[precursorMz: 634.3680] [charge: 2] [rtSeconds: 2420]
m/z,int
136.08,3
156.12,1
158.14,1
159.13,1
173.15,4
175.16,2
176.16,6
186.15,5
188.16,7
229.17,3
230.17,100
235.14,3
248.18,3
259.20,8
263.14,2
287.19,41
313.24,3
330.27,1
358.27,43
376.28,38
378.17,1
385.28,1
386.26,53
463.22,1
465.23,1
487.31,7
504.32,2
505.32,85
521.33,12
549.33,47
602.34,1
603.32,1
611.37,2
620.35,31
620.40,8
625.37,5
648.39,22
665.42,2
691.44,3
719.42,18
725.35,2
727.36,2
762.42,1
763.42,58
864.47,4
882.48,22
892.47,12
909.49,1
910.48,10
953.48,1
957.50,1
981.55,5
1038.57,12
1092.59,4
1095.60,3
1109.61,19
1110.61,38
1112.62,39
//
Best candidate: [+229.1629]-GVYVDEK[+229.1629]
ID confidence: 99%
Modifications: a TMT 6/10/11-plex tag on the N-terminus and a TMT 6/10/11-plex tag on K7; Monoisotopic mass: 1266.7225 Da; Share of listed intensity explained: 78%; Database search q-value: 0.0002; Protein match: Probable cytochrome P450 6d5 (Cyp6d5, Q9VFP1); Position in protein: 101-107; Precursor neutral mass: 1266.721 Da; Stretches of unproven order: none
Fragment matches:
whole tag 230.17
y2 505.32
b5 763.42
b2 386.26
b3 549.33
a2 358.27
b1 287.19
y1 376.28
y3 620.35
b4 648.39
y5 882.48
y4 719.42
a3 521.33
b6 892.47
a4 620.40
a1 259.20
y2-H2O 487.31
y6 981.55
precursor-H2O++ 625.37
y5-H2O 864.47
VY-CO internal 235.14
immonium Y 136.08
VY internal 263.14
y3-NH3 603.32
YVD internal 378.17
y3-H2O 602.34

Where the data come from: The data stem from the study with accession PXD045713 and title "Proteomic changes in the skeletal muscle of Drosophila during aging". Source species: Drosophila melanogaster. Conditions of this sample: run type: fraction series; strain: w1118; material: thorax (skeletal muscle), male; mixed conditions: age 1 week and 8 weeks; fraction: 12. enzyme=trypsin. The measurements used Orbitrap Fusion as the mass spectrometer and HCD for fragmentation.